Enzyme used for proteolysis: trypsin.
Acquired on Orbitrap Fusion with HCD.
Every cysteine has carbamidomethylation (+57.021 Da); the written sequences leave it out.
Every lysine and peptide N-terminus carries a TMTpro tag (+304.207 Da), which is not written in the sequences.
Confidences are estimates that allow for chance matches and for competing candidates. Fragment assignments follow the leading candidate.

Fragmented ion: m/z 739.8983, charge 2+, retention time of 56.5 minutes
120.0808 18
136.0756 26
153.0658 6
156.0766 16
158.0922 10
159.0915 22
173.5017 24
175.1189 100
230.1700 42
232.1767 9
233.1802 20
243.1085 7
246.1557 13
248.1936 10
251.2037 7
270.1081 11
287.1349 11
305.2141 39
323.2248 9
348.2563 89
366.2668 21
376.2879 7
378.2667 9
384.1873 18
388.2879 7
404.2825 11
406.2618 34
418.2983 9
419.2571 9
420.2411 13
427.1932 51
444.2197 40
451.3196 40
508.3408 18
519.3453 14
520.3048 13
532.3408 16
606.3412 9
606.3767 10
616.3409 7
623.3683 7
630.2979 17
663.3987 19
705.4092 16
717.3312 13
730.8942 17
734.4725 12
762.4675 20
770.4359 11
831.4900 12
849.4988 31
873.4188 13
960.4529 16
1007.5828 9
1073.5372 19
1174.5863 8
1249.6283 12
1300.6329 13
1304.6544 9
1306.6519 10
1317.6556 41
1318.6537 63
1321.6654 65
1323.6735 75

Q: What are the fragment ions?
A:
m/z 175.1189: y1 +R
m/z 444.2197: y4 +PGD
m/z 630.2979: y5 +W
m/z 717.3312: y6 +S
m/z 873.4188: y8 +GV
m/z 960.4529: y9 +S
m/z 1073.5372: y10 +L
m/z 406.2618: b1 +T
m/z 519.3453: b2 +L
m/z 606.3767: b3 +S
m/z 663.3987: b4 +G
m/z 762.4675: b5 +V
m/z 849.4988: b6 +S
m/z 158.0922: y1-NH3
m/z 427.1932: y4-NH3
m/z 831.4900: b6-H2O
m/z 378.2667: a1
m/z 734.4725: a5
m/z 730.8942: precursor-H2O^2
m/z 270.1081: int(PGD)
m/z 159.0915: immonium W
m/z 305.2141: tag ion

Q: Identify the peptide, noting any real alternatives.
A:
1. TLSGVSWPGDR - 99%

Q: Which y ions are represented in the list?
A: y1, y4, y5, y6, y8, y9 and y10.